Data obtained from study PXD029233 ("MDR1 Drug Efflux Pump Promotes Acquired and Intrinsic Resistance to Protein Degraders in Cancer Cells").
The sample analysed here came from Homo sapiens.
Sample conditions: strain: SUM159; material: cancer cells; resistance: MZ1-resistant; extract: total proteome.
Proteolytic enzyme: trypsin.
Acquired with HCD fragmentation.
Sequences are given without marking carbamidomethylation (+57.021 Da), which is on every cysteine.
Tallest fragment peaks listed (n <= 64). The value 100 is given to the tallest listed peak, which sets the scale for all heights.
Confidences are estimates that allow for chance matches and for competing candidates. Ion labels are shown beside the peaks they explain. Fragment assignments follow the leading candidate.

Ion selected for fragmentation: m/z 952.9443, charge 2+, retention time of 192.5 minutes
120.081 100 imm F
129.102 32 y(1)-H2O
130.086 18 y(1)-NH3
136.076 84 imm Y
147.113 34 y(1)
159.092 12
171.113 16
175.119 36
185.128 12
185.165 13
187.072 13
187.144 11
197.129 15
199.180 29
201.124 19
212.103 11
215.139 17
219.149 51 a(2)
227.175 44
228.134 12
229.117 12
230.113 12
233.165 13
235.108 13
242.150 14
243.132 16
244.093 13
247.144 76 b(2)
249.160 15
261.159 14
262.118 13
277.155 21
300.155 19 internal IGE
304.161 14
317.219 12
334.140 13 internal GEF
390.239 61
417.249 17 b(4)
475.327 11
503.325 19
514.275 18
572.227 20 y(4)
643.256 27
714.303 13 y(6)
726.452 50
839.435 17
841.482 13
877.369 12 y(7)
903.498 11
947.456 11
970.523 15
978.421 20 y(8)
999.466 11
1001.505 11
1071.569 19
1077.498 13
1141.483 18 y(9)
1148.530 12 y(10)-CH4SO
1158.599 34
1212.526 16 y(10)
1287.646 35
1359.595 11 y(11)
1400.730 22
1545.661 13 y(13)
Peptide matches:
#1 VFIGEFAYTYAAM[Oxidation]YDK [confident]
Formula: C91H125N17O26S
Theoretical neutral mass: 1903.8702 Da
Error: +2.0 ppm
Explained intensity: 41%